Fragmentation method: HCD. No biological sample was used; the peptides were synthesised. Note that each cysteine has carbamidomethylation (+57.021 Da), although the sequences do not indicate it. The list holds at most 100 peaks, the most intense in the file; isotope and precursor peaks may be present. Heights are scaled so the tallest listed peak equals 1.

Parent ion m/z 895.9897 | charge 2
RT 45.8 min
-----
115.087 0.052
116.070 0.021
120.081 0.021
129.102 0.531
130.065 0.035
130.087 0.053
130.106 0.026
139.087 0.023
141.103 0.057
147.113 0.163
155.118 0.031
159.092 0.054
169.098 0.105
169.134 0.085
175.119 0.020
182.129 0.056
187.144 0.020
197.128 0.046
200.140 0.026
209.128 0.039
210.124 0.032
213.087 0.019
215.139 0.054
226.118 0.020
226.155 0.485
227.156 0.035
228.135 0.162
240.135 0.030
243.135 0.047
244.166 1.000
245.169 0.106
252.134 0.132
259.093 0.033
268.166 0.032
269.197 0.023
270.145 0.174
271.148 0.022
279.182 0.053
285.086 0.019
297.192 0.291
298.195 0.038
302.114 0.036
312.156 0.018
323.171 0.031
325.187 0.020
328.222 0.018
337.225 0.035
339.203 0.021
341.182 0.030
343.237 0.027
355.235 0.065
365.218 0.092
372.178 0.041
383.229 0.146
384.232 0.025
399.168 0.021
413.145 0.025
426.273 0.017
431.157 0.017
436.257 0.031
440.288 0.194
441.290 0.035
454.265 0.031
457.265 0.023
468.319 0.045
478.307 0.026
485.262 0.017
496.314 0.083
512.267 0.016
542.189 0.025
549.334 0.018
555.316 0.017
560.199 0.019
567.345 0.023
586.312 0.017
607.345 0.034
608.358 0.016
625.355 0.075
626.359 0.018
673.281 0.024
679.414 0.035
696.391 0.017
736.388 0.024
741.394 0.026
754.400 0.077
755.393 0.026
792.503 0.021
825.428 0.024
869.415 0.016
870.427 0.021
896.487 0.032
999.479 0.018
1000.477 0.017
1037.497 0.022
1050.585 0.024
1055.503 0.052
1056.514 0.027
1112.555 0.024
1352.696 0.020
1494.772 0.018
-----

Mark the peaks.
* 147.11 = y1
* 244.17 = y2
* 343.24 = y3
* 440.29 = y4
* 555.32 = y5
* 741.39 = y6
* 999.48 = y8
* 1112.56 = y9
* 1494.77 = y13
* 226.16 = b2
* 297.19 = b3
* 679.41 = b7
* 792.50 = b8
* 1050.59 = b10
* 129.10 = y1-H2O
* 130.09 = y1-NH3
* 209.13 = b2-NH3
* 279.18 = b3-H2O
* 269.20 = a3
* 141.10 = int(AP-CO)
* 169.10 = int(AP)
* 169.13 = int(PV-CO)
* 187.14 = int(TL-CO)
* 197.13 = int(PV)
* 200.14 = int(KA)
* 213.09 = int(DP)
* 215.14 = int(TL)
* 240.14 = int(APA)
* 243.14 = int(LE)
* 252.13 = int(PAT-H2O)
* 259.09 = int(EE)
* 270.15 = int(PAT)
* 302.11 = int(WD)
* 312.16 = int(DPV)
* 328.22 = int(TLL)
* 341.18 = int(APAT)
* 372.18 = int(LEE)
* 383.23 = int(PATL)
* 399.17 = int(WDP)
* 413.15 = int(EWD-H2O)
* 431.16 = int(EWD)
* 457.27 = int(TLLE)
* 485.26 = int(LLEE)
* 496.31 = int(PATLL)
* 560.20 = int(EEWD)
* 625.36 = int(PATLLE)
* 159.09 = imm. W
* 130.11 = y1-H2O 13C
* 227.16 = b2 13C
* 245.17 = y2 13C
* 271.15 = int(PAT) 13C
* 298.20 = b3 13C
* 384.23 = int(PATL) 13C
* 441.29 = y4 13C
* 626.36 = int(PATLLE) 13C
* 1000.48 = y8 13C

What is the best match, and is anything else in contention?
PKAPATLLEEWDPVPK
Confidence: 0.99

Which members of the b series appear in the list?
b2, b3, b7, b8 and b10.

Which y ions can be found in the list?
y1, y2, y3, y4, y5, y6, y8, y9 and y13.

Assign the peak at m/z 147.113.
The peak at m/z 147.113 belongs to y1, i.e. the last residue (K), charge 1+.

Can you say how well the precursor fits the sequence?
The calculated value is m/z 895.9880, and the resulting error is +1.9 ppm.